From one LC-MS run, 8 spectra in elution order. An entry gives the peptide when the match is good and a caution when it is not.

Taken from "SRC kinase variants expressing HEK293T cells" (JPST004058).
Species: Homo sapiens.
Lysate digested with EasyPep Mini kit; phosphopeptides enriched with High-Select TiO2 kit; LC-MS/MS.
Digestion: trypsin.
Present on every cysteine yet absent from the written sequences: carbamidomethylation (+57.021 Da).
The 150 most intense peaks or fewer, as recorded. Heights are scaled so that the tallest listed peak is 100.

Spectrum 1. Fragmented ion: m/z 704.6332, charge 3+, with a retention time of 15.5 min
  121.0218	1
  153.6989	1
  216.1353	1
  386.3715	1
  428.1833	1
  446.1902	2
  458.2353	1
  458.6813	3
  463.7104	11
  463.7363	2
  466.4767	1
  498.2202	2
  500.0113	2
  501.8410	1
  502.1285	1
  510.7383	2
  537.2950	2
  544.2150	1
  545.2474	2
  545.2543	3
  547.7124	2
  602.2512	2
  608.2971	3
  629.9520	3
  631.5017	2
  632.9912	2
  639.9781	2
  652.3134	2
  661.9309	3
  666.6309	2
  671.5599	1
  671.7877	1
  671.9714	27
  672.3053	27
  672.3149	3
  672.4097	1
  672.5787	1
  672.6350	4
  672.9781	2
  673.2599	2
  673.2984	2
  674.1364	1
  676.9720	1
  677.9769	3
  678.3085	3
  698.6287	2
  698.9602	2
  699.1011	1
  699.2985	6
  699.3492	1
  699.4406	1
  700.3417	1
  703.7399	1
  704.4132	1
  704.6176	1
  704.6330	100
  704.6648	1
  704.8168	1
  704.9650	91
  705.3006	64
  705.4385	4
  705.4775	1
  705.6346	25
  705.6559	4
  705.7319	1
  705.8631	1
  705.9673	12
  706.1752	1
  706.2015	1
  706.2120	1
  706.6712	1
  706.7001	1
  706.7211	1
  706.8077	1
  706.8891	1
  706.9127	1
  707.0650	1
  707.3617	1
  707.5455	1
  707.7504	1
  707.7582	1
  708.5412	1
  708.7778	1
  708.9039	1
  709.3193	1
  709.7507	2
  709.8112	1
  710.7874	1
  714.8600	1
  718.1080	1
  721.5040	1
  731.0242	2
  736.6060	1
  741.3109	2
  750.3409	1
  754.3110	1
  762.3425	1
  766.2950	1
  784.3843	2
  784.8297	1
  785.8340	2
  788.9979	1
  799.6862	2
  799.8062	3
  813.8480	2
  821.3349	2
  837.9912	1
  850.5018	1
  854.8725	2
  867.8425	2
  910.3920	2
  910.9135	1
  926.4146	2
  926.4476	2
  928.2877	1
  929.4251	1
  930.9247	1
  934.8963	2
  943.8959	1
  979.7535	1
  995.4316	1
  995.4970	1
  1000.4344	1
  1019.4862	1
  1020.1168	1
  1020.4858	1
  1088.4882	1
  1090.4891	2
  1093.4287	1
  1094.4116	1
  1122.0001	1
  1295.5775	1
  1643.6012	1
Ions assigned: {"544.2150": "y4", "673.2599": "y5 +E", "926.4146": "y7 +PR", "463.7104": "y7(2+)", "1093.4287": "y8 +S[Phospho]", "741.3109": "y11(2+) +EMK", "446.1902": "b8(2+)", "1019.4862": "b9 +K", "784.8297": "b13(2+)", "995.4316": "y8-H3PO4", "498.2202": "y8-H3PO4(2+)", "602.2512": "y9-H2O(2+)", "1088.4882": "b10-H3PO4", "784.3843": "b14-H3PO4(2+)", "671.9714": "prec-H3PO4(3+)", "698.6287": "prec-H2O(3+)", "704.6330": "prec(3+)", "672.3053": "prec-H3PO4(3+)+i", "698.9602": "prec-H2O(3+)+i", "704.9650": "prec(3+)+i", "705.3006": "prec(3+)+2i", "705.6346": "prec(3+)+3i"}
Possible peptides:
  HGLAHDEMKS[Phospho]PREPGY[Phospho]K (90%)
Explained intensity: 70%
Backbone bonds with an ion: 6 of 16
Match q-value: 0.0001
Order taken from the database: H1-D6, E7-M8, P11-R12, P14-K17

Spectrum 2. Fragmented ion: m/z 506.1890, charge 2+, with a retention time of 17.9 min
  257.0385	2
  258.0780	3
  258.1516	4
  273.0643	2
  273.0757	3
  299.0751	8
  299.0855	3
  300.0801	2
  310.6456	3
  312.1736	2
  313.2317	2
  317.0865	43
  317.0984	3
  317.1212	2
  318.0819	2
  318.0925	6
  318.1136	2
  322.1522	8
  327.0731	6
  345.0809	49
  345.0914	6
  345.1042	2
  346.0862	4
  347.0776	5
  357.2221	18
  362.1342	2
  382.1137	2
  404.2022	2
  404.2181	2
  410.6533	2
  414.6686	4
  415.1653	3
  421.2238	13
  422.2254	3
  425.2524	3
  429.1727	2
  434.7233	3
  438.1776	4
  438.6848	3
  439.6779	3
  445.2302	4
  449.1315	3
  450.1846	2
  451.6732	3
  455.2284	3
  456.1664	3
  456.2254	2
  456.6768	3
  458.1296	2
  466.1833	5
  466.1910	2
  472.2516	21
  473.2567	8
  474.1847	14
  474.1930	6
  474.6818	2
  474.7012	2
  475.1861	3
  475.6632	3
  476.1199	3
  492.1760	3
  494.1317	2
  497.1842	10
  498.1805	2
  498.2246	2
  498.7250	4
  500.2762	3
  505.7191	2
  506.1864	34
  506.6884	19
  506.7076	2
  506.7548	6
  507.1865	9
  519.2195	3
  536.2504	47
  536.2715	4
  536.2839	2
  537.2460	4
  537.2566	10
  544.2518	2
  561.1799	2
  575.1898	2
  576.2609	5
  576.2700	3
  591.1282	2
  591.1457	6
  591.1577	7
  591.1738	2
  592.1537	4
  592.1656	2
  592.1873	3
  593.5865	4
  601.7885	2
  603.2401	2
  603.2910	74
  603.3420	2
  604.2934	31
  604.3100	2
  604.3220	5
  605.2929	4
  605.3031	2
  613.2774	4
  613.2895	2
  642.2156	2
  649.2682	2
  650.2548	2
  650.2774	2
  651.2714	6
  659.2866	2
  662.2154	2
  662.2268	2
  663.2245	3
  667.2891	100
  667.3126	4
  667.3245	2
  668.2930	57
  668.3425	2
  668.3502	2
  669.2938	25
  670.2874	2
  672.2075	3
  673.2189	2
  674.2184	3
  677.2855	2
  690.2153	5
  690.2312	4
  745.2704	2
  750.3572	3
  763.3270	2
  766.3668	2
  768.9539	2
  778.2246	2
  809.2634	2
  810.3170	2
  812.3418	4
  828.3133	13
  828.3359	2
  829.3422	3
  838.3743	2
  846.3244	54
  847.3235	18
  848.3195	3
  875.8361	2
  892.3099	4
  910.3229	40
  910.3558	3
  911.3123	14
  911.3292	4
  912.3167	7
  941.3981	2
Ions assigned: {"322.1522": "y2 +M[Oxidation]R", "421.2238": "y3 +V", "536.2504": "y4 +D", "667.2891": "y5 +M", "910.3229": "y6 +Y[Phospho]", "345.0809": "b2 +TY[Phospho]", "476.1199": "b3 +M", "591.1577": "b4 +D", "690.2153": "b5 +V", "357.2221": "y3-CH4SO", "404.2022": "y3-NH3", "472.2516": "y4-CH4SO", "519.2195": "y4-NH3", "603.2910": "y5-CH4SO", "649.2682": "y5-H2O", "650.2548": "y5-NH3", "846.3244": "y6-CH4SO", "892.3099": "y6-H2O", "327.0731": "b2-H2O", "672.2075": "b5-H2O", "317.0865": "a2", "662.2268": "a5", "474.1847": "prec-CH4SO(2+)", "497.1842": "prec-H2O(2+)", "506.1864": "prec(2+)", "346.0862": "b2+i", "422.2254": "y3+i", "473.2567": "y4-CH4SO+i", "474.6818": "prec-CH4SO(2+)+i", "506.6884": "prec(2+)+i", "507.1865": "prec(2+)+2i", "592.1656": "b4+i", "604.2934": "y5-CH4SO+i", "605.2929": "y5-CH4SO+2i", "650.2774": "y5-H2O+i", "668.2930": "y5+i", "669.2938": "y5+2i", "847.3235": "y6-CH4SO+i", "848.3195": "y6-CH4SO+2i", "911.3292": "y6+i"}
Possible peptides:
  TY[Phospho]MDVM[Oxidation]R (99%)
Explained intensity: 68%
Backbone bonds with an ion: 5 of 6
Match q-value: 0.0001
Order taken from the database: M6-R7

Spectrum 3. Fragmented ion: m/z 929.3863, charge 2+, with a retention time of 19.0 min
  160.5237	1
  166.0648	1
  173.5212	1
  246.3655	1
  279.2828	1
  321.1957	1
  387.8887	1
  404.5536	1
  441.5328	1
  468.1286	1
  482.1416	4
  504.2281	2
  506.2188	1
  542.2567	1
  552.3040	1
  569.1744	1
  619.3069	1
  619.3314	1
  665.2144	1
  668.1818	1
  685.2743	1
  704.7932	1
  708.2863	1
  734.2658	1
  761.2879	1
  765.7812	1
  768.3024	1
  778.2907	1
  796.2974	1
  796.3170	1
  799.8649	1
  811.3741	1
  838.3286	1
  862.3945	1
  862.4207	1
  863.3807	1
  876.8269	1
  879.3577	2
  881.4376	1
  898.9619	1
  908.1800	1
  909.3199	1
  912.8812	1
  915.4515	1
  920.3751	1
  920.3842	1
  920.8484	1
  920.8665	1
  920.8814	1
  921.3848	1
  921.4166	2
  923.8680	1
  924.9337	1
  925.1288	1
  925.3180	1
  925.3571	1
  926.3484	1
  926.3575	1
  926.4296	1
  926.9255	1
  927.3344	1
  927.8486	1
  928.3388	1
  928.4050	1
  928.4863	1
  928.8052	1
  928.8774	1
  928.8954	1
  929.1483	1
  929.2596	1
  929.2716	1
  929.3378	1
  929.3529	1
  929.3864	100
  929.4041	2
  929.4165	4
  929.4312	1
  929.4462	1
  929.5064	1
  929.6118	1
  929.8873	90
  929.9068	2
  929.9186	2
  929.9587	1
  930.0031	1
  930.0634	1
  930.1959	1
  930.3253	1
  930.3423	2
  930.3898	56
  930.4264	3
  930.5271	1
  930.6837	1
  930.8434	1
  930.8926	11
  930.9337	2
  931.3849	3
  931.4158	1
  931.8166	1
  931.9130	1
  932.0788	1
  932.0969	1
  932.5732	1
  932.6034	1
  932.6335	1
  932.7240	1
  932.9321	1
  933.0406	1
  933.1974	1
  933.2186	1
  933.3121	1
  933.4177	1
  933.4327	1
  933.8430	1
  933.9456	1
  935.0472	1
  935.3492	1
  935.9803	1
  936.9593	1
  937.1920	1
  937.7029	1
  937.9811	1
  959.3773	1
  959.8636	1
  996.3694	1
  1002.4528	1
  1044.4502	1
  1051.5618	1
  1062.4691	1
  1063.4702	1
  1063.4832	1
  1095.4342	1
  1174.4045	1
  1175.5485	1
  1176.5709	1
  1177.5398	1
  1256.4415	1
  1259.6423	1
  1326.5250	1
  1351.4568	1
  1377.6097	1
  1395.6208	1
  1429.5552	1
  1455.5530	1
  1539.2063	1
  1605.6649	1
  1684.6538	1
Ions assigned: {"619.3069": "y5", "862.3945": "y7 +NE", "933.4327": "y8 +A", "1062.4691": "y9 +E", "1175.5485": "y10 +I", "482.1416": "b3 +THY[Phospho]", "569.1744": "b4 +S", "796.2974": "b6 +NI", "925.3571": "b7 +E", "996.3694": "b8 +A", "1326.5250": "b11 +NES", "1455.5530": "b12 +E", "1044.4502": "y9-H2O", "665.2144": "b5-H2O", "778.2907": "b6-H2O", "920.3842": "prec-H2O(2+)", "920.8665": "prec-NH3(2+)", "929.3864": "prec(2+)", "468.1286": "HY[Phospho]S internal", "920.8814": "prec-H2O(2+)+i", "921.3848": "prec-H2O(2+)+2i", "926.3575": "b7+i"}
Possible peptides:
  THY[Phospho]SNIEANESEEVR (99%)
Explained intensity: 33%
Backbone bonds with an ion: 9 of 14
Order taken from the database: T1-Y3, N9-E10, E13-R15

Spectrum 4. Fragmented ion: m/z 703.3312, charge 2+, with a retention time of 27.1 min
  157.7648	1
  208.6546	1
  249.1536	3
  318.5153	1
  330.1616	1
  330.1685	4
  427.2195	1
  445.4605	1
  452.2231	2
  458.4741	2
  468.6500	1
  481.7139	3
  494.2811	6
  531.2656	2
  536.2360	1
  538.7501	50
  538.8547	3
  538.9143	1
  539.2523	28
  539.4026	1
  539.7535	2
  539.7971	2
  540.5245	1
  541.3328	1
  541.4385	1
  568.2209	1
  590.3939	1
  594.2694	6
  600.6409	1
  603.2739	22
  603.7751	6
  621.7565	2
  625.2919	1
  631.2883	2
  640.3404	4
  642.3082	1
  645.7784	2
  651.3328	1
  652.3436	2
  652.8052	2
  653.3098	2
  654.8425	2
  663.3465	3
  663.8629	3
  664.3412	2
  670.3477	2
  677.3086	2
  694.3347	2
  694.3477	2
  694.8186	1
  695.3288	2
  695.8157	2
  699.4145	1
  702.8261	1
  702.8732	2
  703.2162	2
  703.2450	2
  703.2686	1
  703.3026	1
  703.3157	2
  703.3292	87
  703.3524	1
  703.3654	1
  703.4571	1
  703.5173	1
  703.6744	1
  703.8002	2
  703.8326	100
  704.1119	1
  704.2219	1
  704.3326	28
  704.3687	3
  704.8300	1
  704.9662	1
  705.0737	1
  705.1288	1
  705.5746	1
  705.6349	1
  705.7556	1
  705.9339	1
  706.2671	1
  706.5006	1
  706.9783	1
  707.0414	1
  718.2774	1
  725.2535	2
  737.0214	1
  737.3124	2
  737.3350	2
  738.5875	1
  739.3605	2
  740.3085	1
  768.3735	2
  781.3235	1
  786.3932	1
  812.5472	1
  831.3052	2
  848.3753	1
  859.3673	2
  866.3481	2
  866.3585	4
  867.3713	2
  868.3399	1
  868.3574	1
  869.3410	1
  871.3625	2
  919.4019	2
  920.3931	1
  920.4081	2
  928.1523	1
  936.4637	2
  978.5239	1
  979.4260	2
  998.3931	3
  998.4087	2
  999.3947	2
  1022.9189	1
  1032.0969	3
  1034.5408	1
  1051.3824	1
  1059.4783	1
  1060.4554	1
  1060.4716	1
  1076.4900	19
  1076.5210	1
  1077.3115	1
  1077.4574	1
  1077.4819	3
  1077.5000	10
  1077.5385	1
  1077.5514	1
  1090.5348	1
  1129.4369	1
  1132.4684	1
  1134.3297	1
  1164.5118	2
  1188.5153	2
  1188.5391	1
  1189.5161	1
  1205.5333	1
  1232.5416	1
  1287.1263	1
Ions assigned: {"494.2811": "y3 +YRR", "737.3124": "y4 +Y[Phospho]", "866.3585": "y5 +E", "979.4260": "y6 +L", "1076.4900": "y7 +P", "538.7501": "y7(2+)", "1205.5333": "y8 +E", "603.2739": "y8(2+)", "652.8052": "y9(2+) +V", "330.1685": "b3 +TVE", "427.2195": "b4 +P", "481.7139": "y6-NH3(2+)", "1059.4783": "y7-NH3", "1188.5153": "y8-NH3", "594.2694": "y8-H2O(2+)", "651.3328": "b6-H2O", "694.8186": "prec-NH3(2+)", "703.3292": "prec(2+)", "539.2523": "y7(2+)+i", "539.7535": "y7(2+)+2i", "603.7751": "y8(2+)+i", "653.3098": "y9(2+)+i", "1189.5161": "y8-NH3+i"}
Possible peptides:
  TVEPLEY[Phospho]YRR (70%)
  TVEPLEYY[Phospho]RR (25%)
The fragments leave the site open.

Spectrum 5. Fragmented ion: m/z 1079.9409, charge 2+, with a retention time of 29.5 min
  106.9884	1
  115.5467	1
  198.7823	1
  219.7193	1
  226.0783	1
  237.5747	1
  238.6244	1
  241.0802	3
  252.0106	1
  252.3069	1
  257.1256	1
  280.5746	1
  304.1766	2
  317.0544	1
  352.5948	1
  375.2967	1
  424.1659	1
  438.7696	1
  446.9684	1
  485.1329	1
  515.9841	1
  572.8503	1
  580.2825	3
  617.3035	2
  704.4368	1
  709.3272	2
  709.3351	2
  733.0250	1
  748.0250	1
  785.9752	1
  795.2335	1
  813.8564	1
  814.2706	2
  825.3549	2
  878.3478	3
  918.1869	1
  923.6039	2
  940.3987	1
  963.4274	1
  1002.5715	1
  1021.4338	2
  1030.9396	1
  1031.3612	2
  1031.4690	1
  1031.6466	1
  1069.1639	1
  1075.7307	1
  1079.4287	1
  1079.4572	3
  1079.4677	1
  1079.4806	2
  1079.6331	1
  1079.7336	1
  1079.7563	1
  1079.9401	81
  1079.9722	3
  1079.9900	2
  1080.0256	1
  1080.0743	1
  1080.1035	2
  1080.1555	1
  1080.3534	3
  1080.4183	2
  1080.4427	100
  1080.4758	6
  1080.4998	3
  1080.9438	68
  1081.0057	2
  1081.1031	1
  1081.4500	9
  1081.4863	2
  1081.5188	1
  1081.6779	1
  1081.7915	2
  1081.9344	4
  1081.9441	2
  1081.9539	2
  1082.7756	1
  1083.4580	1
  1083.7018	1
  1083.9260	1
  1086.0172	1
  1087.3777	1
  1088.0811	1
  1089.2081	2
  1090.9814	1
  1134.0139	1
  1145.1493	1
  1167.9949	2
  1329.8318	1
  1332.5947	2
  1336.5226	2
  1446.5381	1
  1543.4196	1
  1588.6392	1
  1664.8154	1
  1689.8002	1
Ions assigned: {"580.2825": "y5", "709.3272": "y6 +E", "304.1766": "b2 +RF", "617.3035": "b5 +PTD", "1030.9396": "prec-H3PO4(2+)", "1079.9401": "prec(2+)"}
Possible peptides:
  RFPTDY[Phospho]ASTSEDEFGSNR (35%)
  RFPTDYAS[Phospho]TSEDEFGSNR (15%)
  RFPTDYASTS[Phospho]EDEFGSNR (5%)
  anything else (45%)
The fragments leave the site open.

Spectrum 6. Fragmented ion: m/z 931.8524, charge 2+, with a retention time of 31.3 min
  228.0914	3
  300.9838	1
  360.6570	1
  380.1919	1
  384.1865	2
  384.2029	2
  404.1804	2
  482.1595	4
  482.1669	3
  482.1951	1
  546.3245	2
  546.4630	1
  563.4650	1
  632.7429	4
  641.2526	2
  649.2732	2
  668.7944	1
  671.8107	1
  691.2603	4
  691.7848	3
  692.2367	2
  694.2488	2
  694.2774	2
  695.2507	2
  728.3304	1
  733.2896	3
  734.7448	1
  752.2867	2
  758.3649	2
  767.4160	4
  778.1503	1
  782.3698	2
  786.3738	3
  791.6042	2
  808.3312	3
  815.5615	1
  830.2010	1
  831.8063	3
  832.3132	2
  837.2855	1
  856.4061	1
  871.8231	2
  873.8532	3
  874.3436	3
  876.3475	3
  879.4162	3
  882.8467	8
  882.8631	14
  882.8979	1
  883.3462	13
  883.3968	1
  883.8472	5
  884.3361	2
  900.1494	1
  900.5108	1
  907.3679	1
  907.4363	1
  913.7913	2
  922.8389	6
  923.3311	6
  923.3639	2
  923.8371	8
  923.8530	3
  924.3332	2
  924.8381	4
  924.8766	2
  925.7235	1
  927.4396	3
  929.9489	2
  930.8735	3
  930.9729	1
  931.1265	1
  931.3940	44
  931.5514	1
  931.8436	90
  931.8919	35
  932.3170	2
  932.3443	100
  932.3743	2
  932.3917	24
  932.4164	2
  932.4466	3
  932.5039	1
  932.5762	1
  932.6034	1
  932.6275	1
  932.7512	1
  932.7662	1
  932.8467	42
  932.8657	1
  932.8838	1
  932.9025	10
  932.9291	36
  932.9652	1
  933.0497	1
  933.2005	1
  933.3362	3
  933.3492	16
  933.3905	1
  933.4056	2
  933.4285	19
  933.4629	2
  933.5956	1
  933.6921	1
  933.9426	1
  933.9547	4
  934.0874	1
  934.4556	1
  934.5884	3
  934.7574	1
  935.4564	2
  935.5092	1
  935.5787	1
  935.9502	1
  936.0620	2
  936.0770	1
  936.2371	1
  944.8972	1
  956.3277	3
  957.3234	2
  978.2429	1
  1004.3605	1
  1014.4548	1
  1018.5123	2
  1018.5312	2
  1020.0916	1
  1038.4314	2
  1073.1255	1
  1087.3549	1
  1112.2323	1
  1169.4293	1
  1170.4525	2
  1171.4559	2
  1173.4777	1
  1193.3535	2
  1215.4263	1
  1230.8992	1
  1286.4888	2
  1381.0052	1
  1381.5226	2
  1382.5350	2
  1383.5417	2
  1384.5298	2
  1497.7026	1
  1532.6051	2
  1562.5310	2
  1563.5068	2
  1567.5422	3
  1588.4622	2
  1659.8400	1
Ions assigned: {"649.2732": "y4", "907.3679": "y6 +EE", "1169.4293": "y8 +MM", "1381.5226": "y10 +PD", "691.2603": "y10(2+)", "1562.5310": "y11 +T[Phospho]", "482.1669": "b4", "694.2488": "b6 +PD", "956.3277": "b8 +MM", "1588.4622": "b12", "384.1865": "b4-H3PO4", "882.8631": "prec-H3PO4(2+)", "922.8389": "prec-H2O(2+)", "931.8436": "prec(2+)", "932.3443": "prec(2+)+i", "957.3234": "b8+i", "1382.5350": "y10+i", "1383.5417": "y10+2i"}
Possible peptides:
  NSVT[Phospho]PDMMEEMY[Phospho]KK (75%)
  NS[Phospho]VTPDMMEEMY[Phospho]KK (10%)
The fragments leave the site open.

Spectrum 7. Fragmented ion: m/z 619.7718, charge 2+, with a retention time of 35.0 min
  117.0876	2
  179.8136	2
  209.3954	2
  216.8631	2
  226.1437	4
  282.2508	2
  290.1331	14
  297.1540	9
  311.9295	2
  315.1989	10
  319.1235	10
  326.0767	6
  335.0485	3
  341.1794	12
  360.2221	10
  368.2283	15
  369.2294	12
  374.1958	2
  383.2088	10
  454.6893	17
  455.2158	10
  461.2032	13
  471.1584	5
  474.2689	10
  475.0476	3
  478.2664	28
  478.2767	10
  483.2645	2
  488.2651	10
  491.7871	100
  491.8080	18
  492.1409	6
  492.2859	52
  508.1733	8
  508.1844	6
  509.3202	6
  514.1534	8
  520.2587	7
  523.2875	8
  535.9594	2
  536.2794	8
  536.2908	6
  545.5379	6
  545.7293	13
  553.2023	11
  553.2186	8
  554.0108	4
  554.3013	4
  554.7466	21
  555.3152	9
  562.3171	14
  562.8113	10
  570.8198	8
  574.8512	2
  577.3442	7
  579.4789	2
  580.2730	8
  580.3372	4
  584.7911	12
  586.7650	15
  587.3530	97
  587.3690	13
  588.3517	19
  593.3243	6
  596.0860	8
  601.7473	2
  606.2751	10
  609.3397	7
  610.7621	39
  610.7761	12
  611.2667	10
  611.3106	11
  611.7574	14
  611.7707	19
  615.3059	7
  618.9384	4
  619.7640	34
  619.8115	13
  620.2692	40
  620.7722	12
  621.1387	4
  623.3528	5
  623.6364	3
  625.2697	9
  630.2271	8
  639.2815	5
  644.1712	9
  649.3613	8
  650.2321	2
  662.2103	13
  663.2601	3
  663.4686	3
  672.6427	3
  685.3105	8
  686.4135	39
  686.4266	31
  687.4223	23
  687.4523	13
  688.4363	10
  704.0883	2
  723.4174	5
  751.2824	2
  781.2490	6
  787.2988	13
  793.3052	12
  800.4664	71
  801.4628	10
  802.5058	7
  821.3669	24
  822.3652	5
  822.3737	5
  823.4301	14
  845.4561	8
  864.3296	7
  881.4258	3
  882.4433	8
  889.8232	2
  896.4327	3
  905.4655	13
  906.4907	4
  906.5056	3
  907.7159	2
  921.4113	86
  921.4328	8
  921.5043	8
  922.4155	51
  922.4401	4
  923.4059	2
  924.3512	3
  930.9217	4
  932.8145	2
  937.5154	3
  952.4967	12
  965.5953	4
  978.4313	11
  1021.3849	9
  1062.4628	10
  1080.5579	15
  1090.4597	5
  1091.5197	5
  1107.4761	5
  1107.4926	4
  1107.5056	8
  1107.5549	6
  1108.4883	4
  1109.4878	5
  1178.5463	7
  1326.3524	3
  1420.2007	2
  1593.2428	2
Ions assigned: {"315.1989": "y3 +PAK", "478.2664": "y4 +Y", "577.3442": "y5 +V", "921.4113": "y7 +T[Phospho]Y", "461.2032": "y7(2+)", "1107.4926": "y8 +W", "662.2103": "b4", "924.3512": "b6 +VY", "1021.3849": "b7 +P", "823.4301": "y7-H3PO4", "1090.4597": "y8-NH3", "545.7293": "y8-NH3(2+)", "923.4059": "b7-H3PO4", "290.1331": "a2", "610.7621": "prec-H2O(2+)", "611.2667": "prec-H2O(2+)+i", "922.4155": "y7+i", "1108.4883": "y8+i", "1109.4878": "y8+2i"}
Possible peptides:
  MWT[Phospho]YVYPAK (50%)
  MWTY[Phospho]VYPAK (45%)
The fragments leave the site open.

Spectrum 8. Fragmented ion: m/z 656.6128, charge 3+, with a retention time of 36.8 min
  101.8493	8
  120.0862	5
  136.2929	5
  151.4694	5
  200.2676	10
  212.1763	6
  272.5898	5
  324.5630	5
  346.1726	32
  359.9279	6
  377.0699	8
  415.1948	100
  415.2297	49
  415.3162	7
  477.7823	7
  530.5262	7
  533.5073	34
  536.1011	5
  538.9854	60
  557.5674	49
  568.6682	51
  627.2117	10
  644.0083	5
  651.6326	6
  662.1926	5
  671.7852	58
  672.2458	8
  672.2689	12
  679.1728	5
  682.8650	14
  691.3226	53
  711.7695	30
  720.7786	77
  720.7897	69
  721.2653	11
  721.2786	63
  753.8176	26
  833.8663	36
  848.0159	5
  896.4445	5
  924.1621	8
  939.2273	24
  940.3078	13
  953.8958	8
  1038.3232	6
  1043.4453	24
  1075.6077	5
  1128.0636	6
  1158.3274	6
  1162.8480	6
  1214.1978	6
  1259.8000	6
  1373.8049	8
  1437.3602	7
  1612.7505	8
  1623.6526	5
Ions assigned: {"672.2458": "y11(2+)", "720.7786": "y12(2+) +P", "833.8663": "y14(2+) +IL", "415.1948": "b3 +DWI", "711.7695": "y12-H2O(2+)", "721.2786": "y12(2+)+i"}
Possible peptides:
  DWILPSDY[Phospho]DHAEAEAR (75%)
  DWILPS[Phospho]DYDHAEAEAR (10%)
The fragments leave the site open.